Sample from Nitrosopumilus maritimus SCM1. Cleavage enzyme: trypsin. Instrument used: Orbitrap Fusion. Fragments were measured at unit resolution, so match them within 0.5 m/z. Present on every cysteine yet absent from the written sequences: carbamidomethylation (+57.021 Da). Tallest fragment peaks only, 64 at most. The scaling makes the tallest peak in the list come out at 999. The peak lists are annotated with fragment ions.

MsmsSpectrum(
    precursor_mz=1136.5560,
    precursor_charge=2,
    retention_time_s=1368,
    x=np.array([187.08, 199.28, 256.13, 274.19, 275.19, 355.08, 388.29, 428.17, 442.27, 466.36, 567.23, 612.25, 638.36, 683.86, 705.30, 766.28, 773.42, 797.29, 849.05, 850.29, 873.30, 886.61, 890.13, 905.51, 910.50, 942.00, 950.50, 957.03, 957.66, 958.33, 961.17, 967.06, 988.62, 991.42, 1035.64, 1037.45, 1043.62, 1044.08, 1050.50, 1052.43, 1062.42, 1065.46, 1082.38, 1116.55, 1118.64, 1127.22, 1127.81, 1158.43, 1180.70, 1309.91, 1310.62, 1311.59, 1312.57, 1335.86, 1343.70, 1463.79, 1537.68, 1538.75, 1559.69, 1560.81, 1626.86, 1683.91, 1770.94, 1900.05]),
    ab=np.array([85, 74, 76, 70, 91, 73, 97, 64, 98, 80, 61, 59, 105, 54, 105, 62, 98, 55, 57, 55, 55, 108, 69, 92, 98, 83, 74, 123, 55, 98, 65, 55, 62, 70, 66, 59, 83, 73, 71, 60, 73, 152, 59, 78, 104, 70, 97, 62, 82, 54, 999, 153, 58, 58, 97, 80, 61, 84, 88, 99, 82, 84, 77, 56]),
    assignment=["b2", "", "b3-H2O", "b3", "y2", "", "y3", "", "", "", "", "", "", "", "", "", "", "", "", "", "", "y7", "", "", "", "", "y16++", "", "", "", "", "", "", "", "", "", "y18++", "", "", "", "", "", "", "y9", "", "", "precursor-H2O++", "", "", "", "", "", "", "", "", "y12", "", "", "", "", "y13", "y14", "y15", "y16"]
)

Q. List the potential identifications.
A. SVSVESGYMTDETKEQILQK, 0.99

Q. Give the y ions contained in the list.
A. y2, y3, y7, y9, y12, y13, y14, y15, y16 and y18.

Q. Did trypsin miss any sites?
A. Yes; the enzyme missed 1, after K14.

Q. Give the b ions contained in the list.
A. b2 and b3.

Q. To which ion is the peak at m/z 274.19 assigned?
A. At m/z 274.19: b3, corresponding to the first 3 residues (SVS), charge 1+.